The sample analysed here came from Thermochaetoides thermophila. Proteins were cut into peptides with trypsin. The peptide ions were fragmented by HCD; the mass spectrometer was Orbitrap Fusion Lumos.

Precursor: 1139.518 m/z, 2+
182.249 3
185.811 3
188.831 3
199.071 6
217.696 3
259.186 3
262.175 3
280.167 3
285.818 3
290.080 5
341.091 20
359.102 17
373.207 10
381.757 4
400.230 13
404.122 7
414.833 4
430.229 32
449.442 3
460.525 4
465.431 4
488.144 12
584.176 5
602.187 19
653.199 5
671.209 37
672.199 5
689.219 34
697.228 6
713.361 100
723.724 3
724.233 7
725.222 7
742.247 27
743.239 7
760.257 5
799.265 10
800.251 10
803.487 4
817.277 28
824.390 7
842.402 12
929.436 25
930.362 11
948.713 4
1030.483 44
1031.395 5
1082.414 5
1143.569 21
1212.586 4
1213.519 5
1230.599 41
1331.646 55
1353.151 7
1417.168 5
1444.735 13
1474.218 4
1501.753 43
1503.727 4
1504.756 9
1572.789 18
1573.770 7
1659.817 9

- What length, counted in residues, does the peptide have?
  21 residues long.

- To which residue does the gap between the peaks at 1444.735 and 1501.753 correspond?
  The observed gap, 57.018, agrees with the residue mass of glycine (G), 57.021.

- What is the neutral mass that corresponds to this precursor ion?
  The value is 2277.021 Da, the product of (m/z − 1.00728) and 2.

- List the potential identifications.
  QSC[+57.0215]ENSAGLTSLTSEPWGPEK (almost certain)

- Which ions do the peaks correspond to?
  199.071 b2-NH3; 290.080 int C[+57.0215]E; 359.102 b3-NH3; 373.207 y3; 404.122 int C[+57.0215]EN; 430.229 y4; 488.144 b4-NH3; 602.187 b5-NH3; 689.219 b6-NH3; 713.361 y6; 760.257 b7-NH3; 817.277 b8-NH3; 824.390 y7-H2O; 842.402 y7; 929.436 y8; 930.362 b9-NH3; 1030.483 y9; 1143.569 y10; 1212.586 y11-H2O; 1230.599 y11; 1331.646 y12; 1444.735 y13; 1501.753 y14; 1572.789 y15; 1659.817 y16

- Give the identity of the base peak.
  m/z 713.361 is due to y6, that is, the last 6 residues (PWGPEK), charge 1+.

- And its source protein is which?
  Uncharacterized protein (CTHT_0052320, G0SDM6, Chaetomium thermophilum), residues 293 to 313.